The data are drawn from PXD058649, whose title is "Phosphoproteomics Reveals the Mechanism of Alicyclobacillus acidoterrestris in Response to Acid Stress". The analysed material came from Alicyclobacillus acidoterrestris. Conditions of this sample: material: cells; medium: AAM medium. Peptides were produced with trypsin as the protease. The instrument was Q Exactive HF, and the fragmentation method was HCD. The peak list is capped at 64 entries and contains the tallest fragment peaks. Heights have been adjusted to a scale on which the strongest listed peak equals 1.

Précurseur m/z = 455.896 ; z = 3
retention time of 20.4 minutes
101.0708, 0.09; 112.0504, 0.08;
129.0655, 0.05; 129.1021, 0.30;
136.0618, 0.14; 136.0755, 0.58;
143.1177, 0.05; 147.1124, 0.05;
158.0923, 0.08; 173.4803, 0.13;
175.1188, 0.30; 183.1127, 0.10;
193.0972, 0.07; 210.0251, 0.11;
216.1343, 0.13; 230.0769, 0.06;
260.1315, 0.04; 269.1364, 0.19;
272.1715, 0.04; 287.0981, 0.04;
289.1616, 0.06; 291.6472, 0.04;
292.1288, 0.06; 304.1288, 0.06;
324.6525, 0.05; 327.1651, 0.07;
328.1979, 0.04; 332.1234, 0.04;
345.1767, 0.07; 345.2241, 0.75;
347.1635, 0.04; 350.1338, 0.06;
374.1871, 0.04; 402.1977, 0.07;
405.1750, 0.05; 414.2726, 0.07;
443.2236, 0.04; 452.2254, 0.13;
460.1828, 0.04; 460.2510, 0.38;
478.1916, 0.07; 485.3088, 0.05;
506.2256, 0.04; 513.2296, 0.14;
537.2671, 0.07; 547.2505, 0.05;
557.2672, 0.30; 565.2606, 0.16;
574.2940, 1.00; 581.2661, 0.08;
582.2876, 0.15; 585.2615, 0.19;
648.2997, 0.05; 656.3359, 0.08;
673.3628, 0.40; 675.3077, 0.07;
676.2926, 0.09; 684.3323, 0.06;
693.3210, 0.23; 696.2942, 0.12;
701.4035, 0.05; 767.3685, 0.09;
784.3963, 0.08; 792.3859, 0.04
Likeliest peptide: SKEGYQVNDGIR
Estimated probability: 0.99
Elemental formula: C57H92N18O21
Backbone bonds with an ion: 9 of 11
Source protein: Translation initiation factor IF-3 (infC, A0A9E6ZS41)
Location: 2-13
Organism: Alicyclobacillus acidoterrestris
Explained peaks: 574.29: y5, 345.22: y3, 136.08: imm(Y), 673.36: y6, 460.25: y4, 557.27: y5-17, 175.12: y1, 693.32: b6, 565.26: b5, 216.13: b2, 676.29: b6-17, 101.07: imm(Q), 656.34: y6-17, 784.40: y7-17, 158.09: y1-17, 402.20: b4, 478.19: EGYQ internal, 345.18: b3, 327.17: b3-18, 675.31: b6-18, 537.27: a5, 350.13: EGY internal, 292.13: YQ internal, 230.08: ND internal, 547.25: b5-18, 287.10: NDG internal, 792.39: b7, 347.16: b6^2, 443.22: y4-17, 328.20: y3-17, 332.12: EGY-18 internal